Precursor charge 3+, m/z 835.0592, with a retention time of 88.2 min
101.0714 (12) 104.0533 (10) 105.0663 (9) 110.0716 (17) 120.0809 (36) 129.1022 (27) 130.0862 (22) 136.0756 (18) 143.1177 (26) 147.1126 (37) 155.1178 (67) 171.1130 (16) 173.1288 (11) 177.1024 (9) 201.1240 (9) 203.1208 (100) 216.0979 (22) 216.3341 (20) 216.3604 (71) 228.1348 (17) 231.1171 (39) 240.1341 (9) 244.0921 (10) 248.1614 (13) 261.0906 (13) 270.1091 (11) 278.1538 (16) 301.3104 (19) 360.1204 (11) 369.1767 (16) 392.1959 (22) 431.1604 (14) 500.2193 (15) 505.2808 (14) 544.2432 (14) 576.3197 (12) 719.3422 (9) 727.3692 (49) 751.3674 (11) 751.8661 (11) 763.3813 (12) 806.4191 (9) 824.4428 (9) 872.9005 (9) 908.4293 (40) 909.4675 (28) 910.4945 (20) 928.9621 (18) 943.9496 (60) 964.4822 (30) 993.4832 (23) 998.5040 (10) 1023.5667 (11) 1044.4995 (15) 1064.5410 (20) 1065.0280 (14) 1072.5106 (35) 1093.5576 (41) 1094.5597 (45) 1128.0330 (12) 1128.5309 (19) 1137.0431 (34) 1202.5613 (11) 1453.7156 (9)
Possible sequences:
1) VMEGTVAAQDEFYRSGWALNMK: 99%
PTMs: none; Formula: C110H167N29O34S2; Theoretical neutral mass: 2502.1672 Da; Precursor error: -4.5 ppm; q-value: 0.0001; Protein match: Tyrosine-protein kinase CSK (Csk, P41241); Protein positions: 172-193
Peak labels:
101.0714 (12) [imm. Q] 104.0533 (10) [imm. M] 105.0663 (9) [unassigned] 110.0716 (17) [unassigned] 120.0809 (36) [imm. F] 129.1022 (27) [y1-H2O] 130.0862 (22) [y1-NH3] 136.0756 (18) [imm. Y] 143.1177 (26) [internal VA-CO] 147.1126 (37) [y1] 155.1178 (67) [unassigned] 171.1130 (16) [internal VA] 173.1288 (11) [internal TV-CO] 177.1024 (9) [unassigned] 201.1240 (9) [internal TV] 203.1208 (100) [a2] 216.0979 (22) [internal QD-CO] 216.3341 (20) [unassigned] 216.3604 (71) [unassigned] 228.1348 (17) [internal LN] 231.1171 (39) [b2] 240.1341 (9) [unassigned] 244.0921 (10) [internal QD] 248.1614 (13) [unassigned] 261.0906 (13) [internal ME] 270.1091 (11) [unassigned] 278.1538 (16) [y2] 301.3104 (19) [unassigned] 360.1204 (11) [unassigned] 369.1767 (16) [unassigned] 392.1959 (22) [y3] 431.1604 (14) [unassigned] 500.2193 (15) [b5-H2O] 505.2808 (14) [y4] 544.2432 (14) [unassigned] 576.3197 (12) [y5] 719.3422 (9) [unassigned] 727.3692 (49) [unassigned] 751.3674 (11) [y12²⁺] 751.8661 (11) [y12²⁺+i] 763.3813 (12) [unassigned] 806.4191 (9) [unassigned] 824.4428 (9) [unassigned] 872.9005 (9) [y14²⁺] 908.4293 (40) [y15²⁺] 909.4675 (28) [unassigned] 910.4945 (20) [unassigned] 928.9621 (18) [unassigned] 943.9496 (60) [y16²⁺] 964.4822 (30) [unassigned] 993.4832 (23) [y17²⁺] 998.5040 (10) [unassigned] 1023.5667 (11) [unassigned] 1044.4995 (15) [unassigned] 1064.5410 (20) [unassigned] 1065.0280 (14) [unassigned] 1072.5106 (35) [y19²⁺] 1093.5576 (41) [unassigned] 1094.5597 (45) [unassigned] 1128.0330 (12) [y20-H2O²⁺] 1128.5309 (19) [y20-NH3²⁺] 1137.0431 (34) [y20²⁺] 1202.5613 (11) [y21²⁺] 1453.7156 (9) [unassigned]

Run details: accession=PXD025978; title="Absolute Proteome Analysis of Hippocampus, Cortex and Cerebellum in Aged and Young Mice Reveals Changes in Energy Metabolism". Sample organism: Mus musculus. Recorded for this sample: strain: C57BL/10J; extract: SDS lysate, MED FASP LysC and trypsin digest. Digest: trypsin. Fragmentation: HCD; instrument: Q Exactive HF.